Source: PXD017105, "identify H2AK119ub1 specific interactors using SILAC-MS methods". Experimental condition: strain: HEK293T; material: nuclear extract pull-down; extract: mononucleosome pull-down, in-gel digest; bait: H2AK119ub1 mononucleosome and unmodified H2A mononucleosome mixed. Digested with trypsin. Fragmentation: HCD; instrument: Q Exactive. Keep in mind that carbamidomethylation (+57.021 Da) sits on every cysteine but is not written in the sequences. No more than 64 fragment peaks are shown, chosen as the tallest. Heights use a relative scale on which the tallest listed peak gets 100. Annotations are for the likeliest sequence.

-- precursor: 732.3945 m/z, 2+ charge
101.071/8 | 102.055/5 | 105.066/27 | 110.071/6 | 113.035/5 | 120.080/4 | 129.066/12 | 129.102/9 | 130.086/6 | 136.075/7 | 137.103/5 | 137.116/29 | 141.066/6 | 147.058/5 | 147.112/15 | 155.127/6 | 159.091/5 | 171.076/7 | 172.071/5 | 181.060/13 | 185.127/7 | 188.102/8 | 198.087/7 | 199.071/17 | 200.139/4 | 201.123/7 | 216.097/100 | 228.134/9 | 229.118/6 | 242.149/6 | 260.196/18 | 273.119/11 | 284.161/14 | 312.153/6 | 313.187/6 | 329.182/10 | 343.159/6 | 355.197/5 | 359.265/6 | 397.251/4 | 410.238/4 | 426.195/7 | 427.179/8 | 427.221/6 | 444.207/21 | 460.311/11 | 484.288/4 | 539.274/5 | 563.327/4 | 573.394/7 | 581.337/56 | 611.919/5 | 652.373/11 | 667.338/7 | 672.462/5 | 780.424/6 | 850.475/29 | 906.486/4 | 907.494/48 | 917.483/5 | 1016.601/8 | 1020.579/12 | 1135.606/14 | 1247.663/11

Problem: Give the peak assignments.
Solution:
  102.06 imm E
  137.12 y1-H2O
  155.13 y1
  188.10 a2
  198.09 b2-H2O
  199.07 b2-NH3
  200.14 internal-NL-CO
  201.12 internal-SL
  216.10 b2
  228.13 internal-NL
  229.12 internal-LD
  312.15 b3-NH3
  329.18 b3
  343.16 internal-NLD
  397.25 y3
  426.20 b4-H2O
  427.18 b4-NH3
  427.22 internal-PSLE
  444.21 b4
  484.29 y4
  563.33 y5-H2O
  581.34 y5
  652.37 y6
  850.48 y8
  907.49 y9
  1020.58 y10
  1135.61 y11

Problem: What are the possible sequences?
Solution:
1) TNLDLGPTAPSLEK(+8.01) | 99%